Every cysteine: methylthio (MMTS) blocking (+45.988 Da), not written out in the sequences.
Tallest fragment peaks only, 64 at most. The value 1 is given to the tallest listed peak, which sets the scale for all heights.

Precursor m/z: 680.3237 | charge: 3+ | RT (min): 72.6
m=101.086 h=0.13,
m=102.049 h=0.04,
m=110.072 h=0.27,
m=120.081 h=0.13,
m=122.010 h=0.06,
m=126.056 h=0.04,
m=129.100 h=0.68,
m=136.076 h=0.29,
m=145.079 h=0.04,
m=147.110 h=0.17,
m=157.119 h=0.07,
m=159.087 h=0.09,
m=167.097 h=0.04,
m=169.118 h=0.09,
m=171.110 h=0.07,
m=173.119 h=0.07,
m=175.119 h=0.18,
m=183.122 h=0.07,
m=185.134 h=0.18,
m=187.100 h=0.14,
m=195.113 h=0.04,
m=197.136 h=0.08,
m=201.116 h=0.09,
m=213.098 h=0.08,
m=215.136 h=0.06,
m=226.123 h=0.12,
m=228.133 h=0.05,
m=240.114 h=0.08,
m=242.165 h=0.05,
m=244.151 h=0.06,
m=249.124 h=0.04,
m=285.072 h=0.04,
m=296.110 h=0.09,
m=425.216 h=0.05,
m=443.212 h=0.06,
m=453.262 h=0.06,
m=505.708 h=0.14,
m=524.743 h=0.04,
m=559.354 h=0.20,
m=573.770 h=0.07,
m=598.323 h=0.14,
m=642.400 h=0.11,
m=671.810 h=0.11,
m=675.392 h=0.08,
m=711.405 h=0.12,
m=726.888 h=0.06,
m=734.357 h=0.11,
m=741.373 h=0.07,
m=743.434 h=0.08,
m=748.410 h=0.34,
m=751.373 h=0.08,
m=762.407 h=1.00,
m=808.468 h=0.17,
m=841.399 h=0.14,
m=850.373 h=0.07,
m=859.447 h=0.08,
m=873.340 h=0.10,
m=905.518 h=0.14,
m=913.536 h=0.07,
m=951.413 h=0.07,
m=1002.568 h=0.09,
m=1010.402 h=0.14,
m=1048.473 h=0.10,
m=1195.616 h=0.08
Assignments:
147.110 y1
296.110 y2
873.340 y7
1010.402 y8
505.708 y8²⁺
859.447 b8
734.357 b14²⁺
129.100 y1-H2O
226.123 b2-NH3
110.072 imm. H
136.076 imm. Y
Best candidate: KNLDSTTVAVHGDEIYCK (confidence 0.90)
PTMs: only the fixed ones
Monoisotopic mass: 2037.9500 Da
Intensity explained: 28%
Bond coverage: 6 of 17
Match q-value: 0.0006
From protein: Cysteine and glycine-rich protein 1 (CSRP1, P67966)
Protein positions: 42-59
Observed mass: 2037.949 Da
Residues the ladder does not order: K1-V8, A9-V10, G12-E14, I15-Y16

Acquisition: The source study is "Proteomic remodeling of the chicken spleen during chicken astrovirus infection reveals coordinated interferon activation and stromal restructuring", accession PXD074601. Sample from Gallus gallus. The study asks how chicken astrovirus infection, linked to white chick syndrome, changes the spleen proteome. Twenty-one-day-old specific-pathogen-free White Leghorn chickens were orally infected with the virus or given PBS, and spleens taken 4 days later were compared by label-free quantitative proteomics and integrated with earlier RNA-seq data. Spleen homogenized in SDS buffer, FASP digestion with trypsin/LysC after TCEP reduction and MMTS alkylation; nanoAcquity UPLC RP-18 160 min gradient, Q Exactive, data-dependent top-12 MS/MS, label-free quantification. Experimental condition: strain: specific-pathogen-free White Leghorn; material: spleen; time: 4 days post-infection. The protease used was trypsin. The peptides were measured on Q Exactive.